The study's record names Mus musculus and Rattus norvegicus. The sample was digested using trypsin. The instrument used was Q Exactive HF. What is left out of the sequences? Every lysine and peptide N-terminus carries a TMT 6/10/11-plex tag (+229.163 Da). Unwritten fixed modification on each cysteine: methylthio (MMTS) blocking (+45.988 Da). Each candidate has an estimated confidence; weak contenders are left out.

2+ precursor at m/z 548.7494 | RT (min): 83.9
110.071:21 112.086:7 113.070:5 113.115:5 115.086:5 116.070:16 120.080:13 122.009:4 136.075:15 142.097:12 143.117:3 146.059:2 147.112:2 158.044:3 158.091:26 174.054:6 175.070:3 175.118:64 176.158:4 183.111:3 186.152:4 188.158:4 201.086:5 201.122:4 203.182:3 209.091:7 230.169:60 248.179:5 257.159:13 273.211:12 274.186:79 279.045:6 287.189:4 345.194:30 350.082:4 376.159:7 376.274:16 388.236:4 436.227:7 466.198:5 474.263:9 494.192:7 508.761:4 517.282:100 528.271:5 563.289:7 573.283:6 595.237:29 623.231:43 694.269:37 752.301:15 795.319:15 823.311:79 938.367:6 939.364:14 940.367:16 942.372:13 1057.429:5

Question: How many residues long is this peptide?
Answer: Residue count: 7.

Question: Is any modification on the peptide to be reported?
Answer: None.

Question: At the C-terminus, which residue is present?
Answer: Arginine [R].

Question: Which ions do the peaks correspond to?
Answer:
175.118 → y1 +R
274.186 → y2 +V
474.263 → y4 +AE
752.301 → y6 +CE
345.194 → b1 +D
494.192 → b2 +C
623.231 → b3 +E
694.269 → b4 +A
823.311 → b5 +E
158.091 → y1-NH3
257.159 → y2-NH3
466.198 → a2
595.237 → a3
795.319 → a5
201.086 → internal-EA
279.045 → internal-CE
350.082 → internal-CEA
112.086 → immonium R-NH3
230.169 → cleaved tag

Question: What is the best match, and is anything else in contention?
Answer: DCEAEVR
Conf.: secure
Alternative assignments: -

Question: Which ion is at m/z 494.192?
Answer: m/z 494.192 is b2: the first 2 residues (DC), charge 1+.

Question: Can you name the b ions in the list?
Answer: b1, b2, b3, b4 and b5.

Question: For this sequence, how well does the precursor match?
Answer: Using the theoretical m/z of 548.7519, one obtains an error of -4.5 ppm.